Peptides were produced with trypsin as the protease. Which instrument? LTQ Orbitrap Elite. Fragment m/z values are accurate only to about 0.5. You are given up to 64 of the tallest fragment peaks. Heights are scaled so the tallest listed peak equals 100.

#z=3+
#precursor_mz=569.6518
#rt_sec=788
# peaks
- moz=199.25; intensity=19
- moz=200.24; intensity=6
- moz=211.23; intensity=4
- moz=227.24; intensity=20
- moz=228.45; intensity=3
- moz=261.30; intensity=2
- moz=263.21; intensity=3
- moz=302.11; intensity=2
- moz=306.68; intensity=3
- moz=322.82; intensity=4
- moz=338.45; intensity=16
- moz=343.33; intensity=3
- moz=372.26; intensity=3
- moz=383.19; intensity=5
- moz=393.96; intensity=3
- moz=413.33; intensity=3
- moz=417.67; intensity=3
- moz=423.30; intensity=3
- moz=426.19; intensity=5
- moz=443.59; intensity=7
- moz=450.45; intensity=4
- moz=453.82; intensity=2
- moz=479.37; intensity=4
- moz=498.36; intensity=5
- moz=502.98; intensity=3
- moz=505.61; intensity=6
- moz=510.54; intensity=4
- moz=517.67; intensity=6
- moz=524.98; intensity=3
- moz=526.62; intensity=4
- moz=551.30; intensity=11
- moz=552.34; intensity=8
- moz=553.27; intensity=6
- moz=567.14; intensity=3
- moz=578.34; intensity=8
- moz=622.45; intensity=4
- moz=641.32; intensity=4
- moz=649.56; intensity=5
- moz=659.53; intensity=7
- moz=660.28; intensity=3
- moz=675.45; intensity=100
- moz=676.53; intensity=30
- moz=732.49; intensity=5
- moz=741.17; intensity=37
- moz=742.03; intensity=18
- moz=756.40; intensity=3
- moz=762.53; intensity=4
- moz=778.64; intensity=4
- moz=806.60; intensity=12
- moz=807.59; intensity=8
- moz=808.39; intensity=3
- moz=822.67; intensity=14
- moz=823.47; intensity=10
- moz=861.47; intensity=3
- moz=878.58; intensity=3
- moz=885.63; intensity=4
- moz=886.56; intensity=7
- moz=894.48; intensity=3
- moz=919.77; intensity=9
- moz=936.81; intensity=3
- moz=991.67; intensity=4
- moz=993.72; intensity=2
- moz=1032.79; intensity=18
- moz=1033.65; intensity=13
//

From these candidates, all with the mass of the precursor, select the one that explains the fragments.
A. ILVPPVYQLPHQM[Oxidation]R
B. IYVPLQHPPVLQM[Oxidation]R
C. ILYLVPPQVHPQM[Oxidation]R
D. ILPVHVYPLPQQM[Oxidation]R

D

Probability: 99%
Fragment annotation: 199.25 a2, 227.24 b2, 338.45 y5^2, 450.45 y3, 524.98 y8^2, 578.34 y4, 659.53 b6, 675.45 y5, 676.53 y5 M+1, 741.17 y12^2, 822.67 b7, 885.63 y7, 919.77 b8, 1032.79 b9, 1033.65 b9 M+1